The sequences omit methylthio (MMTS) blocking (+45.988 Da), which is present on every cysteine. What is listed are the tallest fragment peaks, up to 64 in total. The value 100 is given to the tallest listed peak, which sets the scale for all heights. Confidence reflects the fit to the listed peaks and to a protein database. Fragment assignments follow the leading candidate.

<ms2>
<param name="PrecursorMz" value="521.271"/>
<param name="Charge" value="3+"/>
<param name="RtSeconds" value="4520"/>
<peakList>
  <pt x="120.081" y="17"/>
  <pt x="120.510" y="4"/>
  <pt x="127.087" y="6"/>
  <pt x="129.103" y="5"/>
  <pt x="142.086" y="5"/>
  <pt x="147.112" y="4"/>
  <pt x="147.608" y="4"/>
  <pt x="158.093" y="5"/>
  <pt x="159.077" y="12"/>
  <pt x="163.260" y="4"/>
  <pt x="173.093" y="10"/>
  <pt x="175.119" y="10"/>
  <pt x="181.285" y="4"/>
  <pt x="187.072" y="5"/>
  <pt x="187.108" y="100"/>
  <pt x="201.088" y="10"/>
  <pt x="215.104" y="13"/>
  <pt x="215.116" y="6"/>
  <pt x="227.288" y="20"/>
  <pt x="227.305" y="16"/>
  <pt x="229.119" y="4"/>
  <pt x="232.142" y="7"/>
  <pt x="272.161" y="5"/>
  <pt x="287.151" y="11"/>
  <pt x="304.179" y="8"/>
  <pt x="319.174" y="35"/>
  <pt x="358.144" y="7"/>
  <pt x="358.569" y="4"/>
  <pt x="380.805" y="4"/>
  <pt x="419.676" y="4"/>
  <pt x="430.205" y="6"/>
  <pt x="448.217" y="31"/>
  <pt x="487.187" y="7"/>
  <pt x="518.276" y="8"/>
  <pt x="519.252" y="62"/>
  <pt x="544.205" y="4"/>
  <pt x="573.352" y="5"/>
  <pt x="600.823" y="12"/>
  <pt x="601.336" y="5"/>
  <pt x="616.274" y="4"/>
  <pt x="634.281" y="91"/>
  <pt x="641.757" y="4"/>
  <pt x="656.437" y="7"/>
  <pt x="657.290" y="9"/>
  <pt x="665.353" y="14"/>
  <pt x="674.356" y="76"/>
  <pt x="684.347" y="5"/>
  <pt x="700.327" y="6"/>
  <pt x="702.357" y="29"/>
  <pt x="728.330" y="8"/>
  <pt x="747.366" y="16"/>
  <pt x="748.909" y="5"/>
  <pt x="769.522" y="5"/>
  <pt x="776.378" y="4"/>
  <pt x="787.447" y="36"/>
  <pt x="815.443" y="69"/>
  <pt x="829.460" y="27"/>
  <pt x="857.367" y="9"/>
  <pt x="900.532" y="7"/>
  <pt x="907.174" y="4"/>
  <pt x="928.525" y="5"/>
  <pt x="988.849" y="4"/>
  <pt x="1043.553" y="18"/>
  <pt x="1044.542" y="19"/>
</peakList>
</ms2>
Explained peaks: 120.081 immonium F; 158.093 y1-NH3; 159.077 int(DA-CO); 173.093 int(AE-CO); 175.119 y1; 187.072 int(DA); 187.108 a2; 201.088 int(AE); 215.104 b2; 215.116 y2-NH3; 229.119 int(LD); 232.142 y2; 304.179 int(FR); 319.174 y3; 430.205 y4-H2O; 448.217 y4; 518.276 b4; 519.252 y5; 600.823 y11 2+; 616.274 y6-H2O; 634.281 y6; 665.353 y12-H2O 2+; 674.356 y12 2+; 684.347 b6-H2O; 702.357 b6; 747.366 y7; 787.447 a7; 815.443 b7; 900.532 a8; 928.525 b8; 1043.553 b9; 1044.542 y10
Proposed peptides: {"DVFRPSLLDAESGR": 0.99}
Mods: none
Molecular formula: C67H108N20O23
Calculated monoisotopic mass: 1560.7896 Da
Share of listed intensity explained: 77%
Bond coverage: 11 of 13
Measured neutral mass: 1560.791 Da

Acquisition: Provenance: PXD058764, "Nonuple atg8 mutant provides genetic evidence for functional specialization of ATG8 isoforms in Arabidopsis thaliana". Species: Arabidopsis thaliana. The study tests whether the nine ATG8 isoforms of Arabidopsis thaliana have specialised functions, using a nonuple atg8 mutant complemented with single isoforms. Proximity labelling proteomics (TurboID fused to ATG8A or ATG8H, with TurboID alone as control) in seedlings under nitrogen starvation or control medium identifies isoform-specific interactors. Sample conditions: strain: Col-0; material: seedlings, 7-day-old; extract: streptavidin pull-down of biotinylated proteins, on-bead trypsin digest. Protease: trypsin. Note that the data were acquired on Orbitrap Exploris 480 with HCD fragmentation.